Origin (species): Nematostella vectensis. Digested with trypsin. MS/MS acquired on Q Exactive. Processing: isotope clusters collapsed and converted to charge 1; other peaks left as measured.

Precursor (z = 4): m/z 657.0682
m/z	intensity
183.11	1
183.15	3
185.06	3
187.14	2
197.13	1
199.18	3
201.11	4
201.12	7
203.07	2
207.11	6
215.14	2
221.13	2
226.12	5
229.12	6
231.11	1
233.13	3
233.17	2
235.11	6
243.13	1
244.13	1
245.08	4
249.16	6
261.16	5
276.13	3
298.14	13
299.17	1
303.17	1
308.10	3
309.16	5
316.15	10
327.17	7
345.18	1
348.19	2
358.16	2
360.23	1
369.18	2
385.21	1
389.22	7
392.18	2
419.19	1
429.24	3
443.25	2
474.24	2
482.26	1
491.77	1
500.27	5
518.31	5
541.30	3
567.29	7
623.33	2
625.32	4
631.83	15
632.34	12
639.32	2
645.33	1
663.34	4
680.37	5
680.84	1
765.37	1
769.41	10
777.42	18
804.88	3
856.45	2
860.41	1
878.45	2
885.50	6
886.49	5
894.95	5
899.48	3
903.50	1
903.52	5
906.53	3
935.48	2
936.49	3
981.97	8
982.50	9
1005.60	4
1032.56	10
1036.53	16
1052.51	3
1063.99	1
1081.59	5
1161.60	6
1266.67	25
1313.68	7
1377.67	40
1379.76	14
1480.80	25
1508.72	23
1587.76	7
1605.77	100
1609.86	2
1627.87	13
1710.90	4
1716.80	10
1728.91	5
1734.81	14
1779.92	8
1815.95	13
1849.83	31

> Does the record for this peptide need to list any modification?
No.

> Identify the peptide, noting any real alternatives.
1. DSLLAYLDEPMDTEESGLAFRPR	high

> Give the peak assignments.
- y(8), 903.52
- y(9), 1032.56
- y(10), 1161.60
- y(11)²⁺, 631.83
- y(12), 1377.67
- y(13), 1508.72
- y(14), 1605.77
- y(15), 1734.81
- y(16), 1849.83
- y(17)²⁺, 981.97
- b(2), 203.07
- b(3), 316.15
- b(4), 429.24
- b(5), 500.27
- b(6), 663.34
- y(8)-H2O, 885.50
- y(8)-NH3, 886.49
- y(8)-H2O²⁺, 443.25
- y(14)-H2O, 1587.76
- y(15)-H2O, 1716.80
- b(2)-H2O, 185.06
- b(3)-H2O, 298.14
- b(5)-H2O, 482.26
- internal SL-H2O, 183.11
- internal SL, 201.12
- internal AY-CO, 207.11
- internal LD, 229.12
- internal AY, 235.11
- internal DE, 245.08
- internal LAY, 348.19
- internal LDE, 358.16
- internal GLAF, 389.22
- internal YLD, 392.18

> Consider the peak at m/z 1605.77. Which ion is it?
Assignment for m/z 1605.77: y(14), i.e. the last 14 residues (PMDTEESGLAFRPR), charge 1+.

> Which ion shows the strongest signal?
At m/z 1605.77: y(14), corresponding to the last 14 residues (PMDTEESGLAFRPR), charge 1+.

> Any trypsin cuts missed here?
No missed cleavages.

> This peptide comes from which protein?
26S proteasome regulatory subunit RPN3 (NEMVEDRAFT_v1g233482, A7SQQ7), residues 90 to 112.